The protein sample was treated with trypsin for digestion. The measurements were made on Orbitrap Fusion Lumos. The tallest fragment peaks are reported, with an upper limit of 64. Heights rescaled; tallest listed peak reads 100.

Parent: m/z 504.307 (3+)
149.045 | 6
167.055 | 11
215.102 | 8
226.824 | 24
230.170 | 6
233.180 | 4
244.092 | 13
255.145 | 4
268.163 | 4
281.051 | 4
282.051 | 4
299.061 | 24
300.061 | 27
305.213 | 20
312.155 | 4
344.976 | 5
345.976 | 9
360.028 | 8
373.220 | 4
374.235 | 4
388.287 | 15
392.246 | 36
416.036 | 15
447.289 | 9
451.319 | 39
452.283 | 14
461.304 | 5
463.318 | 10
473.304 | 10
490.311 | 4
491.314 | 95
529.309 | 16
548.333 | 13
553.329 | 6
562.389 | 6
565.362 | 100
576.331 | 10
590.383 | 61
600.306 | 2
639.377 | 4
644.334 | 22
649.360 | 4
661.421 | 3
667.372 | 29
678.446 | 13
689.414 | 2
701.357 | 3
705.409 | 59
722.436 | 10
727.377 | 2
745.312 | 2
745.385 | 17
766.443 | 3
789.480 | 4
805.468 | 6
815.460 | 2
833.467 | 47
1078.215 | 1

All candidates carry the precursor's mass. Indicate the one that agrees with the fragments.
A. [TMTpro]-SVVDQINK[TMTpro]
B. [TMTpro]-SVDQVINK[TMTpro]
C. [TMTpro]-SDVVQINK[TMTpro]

Option A: [TMTpro]-SVVDQINK[TMTpro]. Counting the matched b and y ions gives 8 for A, 6 for B and 6 for C.

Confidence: very strong, 99%
Marked peaks:
internal-VD: 215.10
internal-DQ: 244.09
intact tag: 305.21
b1: 392.25
y1: 451.32
a2: 463.32
b2-H2O: 473.30
b2: 491.31
y2-NH3: 548.33
a3: 562.39
y2: 565.36
b3: 590.38
y3-NH3: 661.42
y3: 678.45
b4: 705.41
y4-NH3: 789.48
a5: 805.47
b5-H2O: 815.46
b5: 833.47